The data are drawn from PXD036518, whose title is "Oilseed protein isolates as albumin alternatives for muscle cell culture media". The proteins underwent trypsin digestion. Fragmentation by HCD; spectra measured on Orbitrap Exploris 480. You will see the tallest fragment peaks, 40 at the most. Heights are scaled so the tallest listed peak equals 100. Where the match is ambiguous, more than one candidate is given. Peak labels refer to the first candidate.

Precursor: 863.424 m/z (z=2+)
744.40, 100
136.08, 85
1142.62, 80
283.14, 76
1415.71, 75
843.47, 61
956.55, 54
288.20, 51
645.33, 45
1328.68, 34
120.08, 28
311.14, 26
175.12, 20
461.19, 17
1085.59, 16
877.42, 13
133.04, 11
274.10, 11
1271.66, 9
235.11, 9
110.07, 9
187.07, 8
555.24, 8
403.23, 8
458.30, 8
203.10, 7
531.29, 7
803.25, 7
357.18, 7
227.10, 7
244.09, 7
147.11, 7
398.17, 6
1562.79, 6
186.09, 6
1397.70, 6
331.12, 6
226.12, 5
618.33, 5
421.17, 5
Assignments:
m/z 120.08: imm F
m/z 136.08: imm Y
m/z 175.12: y1
m/z 187.07: internal GE
m/z 235.11: internal FS
m/z 244.09: internal QD
m/z 274.10: internal SGE
m/z 283.14: a2
m/z 288.20: y2
m/z 311.14: b2
m/z 331.12: internal SGEG
m/z 357.18: internal QDI
m/z 398.17: b3
m/z 403.23: y3
m/z 421.17: internal FSGE
m/z 531.29: y4
m/z 645.33: y5
m/z 744.40: y6
m/z 843.47: y7
m/z 956.55: y8
m/z 1085.59: y9
m/z 1142.62: y10
m/z 1271.66: y11
m/z 1328.68: y12
m/z 1397.70: y13-H2O
m/z 1415.71: y13
m/z 1562.79: y14
Proposed sequence: YFSGEGELVVNQDIR
Confidence in the match: confident
Could also be: nothing close
Elemental formula: C76H116N20O26
Intensity explained: 88%
Backbone bonds with an ion: 14 of 14
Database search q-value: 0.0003
Measured neutral mass: 1724.833 Da